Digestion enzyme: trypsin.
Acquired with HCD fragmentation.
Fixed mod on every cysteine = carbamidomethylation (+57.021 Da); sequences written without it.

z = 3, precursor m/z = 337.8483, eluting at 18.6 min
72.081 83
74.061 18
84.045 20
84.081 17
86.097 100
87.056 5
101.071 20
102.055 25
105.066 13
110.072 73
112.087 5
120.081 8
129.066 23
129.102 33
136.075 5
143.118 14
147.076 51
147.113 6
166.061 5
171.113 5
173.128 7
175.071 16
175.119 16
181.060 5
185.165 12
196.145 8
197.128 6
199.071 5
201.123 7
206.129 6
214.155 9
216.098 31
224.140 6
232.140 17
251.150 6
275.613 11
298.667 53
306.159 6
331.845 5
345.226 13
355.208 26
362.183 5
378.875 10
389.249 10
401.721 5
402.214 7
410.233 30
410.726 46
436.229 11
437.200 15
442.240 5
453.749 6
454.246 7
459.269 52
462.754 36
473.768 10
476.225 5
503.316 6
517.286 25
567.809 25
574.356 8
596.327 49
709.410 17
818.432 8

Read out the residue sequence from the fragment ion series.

The precursor at m/z 337.8483 with charge 3+ has a neutral mass of 1010.523 Da.

Reading the y ions from the C-terminus, with water plus a proton (19.018) as the start:
y1 175.119: +156.101 = R
y2 232.140: +57.021 = G
y3 345.226: +113.086 = L/I
y4 459.269: +114.043 = N
y5 596.327: +137.058 = H
y6 709.410: +113.083 = L/I
Last y ion to whole peptide (MH+): 302.12 = residues left unassigned

The steps fix [302.12]LHNLGR, where a mass stands for residues that they leave open. Mass does not tell L from I, so L stands for either.

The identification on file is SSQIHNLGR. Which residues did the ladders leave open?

302.12: SSQ, 302.123 by calculation
The peptide's calculated mass is 1010.526 Da.

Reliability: 0.99
Peak assignments:
* 175.119 = y1
* 232.140 = y2
* 345.226 = y3
* 459.269 = y4
* 596.327 = y5
* 298.667 = y5^2+
* 709.410 = y6
* 355.208 = y6^2+
* 462.754 = y8^2+
* 175.071 = b2
* 442.240 = y4-17
* 410.726 = y7-17^2+
* 453.749 = y8-18^2+
* 454.246 = y8-17^2+
* 147.076 = a2
* 331.845 = p-18^3+
* 143.118 = LG-28 internal
* 171.113 = LG internal
* 216.098 = SQ internal
* 251.150 = IH internal
* 84.045 = Q-17 immonium
* 86.097 = L/I immonium
* 87.056 = N immonium
* 101.071 = Q immonium
* 110.072 = H immonium
* 112.087 = R-17 immonium